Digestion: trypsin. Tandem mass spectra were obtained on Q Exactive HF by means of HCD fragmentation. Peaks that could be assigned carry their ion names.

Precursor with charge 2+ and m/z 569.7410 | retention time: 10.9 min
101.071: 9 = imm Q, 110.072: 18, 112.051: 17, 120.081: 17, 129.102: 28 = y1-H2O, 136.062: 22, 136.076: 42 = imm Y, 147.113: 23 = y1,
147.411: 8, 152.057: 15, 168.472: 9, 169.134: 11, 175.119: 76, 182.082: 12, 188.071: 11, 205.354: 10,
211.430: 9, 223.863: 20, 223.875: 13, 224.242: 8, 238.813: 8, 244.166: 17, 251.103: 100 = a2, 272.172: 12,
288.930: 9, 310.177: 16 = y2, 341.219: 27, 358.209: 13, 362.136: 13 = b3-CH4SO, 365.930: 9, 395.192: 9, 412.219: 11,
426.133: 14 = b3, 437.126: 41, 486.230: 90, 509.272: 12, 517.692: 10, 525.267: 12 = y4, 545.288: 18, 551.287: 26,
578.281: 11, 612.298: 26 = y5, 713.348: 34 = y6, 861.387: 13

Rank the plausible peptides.
  DYM(ox)TSSQYK (confidence 99%)

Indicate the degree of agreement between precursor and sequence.
+2.3 ppm, based on a calculated m/z of 569.7397.

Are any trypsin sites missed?
No missed cleavages.

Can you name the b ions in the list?
b3.

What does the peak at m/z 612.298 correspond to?
m/z 612.298 is assigned as y5, that is, the last 5 residues (SSQYK), charge 1+.